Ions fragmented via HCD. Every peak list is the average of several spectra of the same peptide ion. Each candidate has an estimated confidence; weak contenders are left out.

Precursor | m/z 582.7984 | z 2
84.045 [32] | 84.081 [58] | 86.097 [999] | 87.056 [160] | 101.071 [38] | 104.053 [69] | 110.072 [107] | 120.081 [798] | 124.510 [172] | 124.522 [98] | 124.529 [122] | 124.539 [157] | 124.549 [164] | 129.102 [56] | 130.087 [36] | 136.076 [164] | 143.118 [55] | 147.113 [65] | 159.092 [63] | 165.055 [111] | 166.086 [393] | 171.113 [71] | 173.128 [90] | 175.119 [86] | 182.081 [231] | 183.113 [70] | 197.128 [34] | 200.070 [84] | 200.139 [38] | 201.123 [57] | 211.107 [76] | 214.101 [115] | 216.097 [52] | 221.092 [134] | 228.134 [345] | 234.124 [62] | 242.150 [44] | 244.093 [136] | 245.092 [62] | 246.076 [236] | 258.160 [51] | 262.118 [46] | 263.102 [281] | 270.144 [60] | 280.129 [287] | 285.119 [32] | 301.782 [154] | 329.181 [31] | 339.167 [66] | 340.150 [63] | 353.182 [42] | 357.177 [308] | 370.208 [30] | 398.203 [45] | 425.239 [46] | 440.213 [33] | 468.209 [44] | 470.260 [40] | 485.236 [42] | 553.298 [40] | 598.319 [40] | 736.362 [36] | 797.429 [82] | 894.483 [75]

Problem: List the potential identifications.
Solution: LNELGASSINF
Est. probability: 99%
Competing matches: none close

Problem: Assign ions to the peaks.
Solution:
166.086 y1
280.129 y2
228.134 b2
357.177 b3
470.260 b4
598.319 b6
262.118 y2-18
263.102 y2-17
211.107 b2-17
339.167 b3-18
340.150 b3-17
200.139 a2
329.181 a3
143.118 internal LG-28
171.113 internal LG
173.128 internal SI-28
183.113 internal SI-18
201.123 internal SI
216.097 internal GAS
242.150 internal LGA
244.093 internal NE
84.045 immonium E-18
86.097 immonium L/I
87.056 immonium N
120.081 immonium F

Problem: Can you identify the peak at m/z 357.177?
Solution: The ion at m/z 357.177 is b3, corresponding to the first 3 residues (LNE), charge 1+.

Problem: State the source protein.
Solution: Small-conductance mechanosensitive channel (mscS, P0C0S1), residues 225 to 235.

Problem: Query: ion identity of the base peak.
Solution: m/z 86.097 is assigned as immonium L/I, that is, the immonium ion of leucine or isoleucine.

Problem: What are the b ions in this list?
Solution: b2, b3, b4 and b6.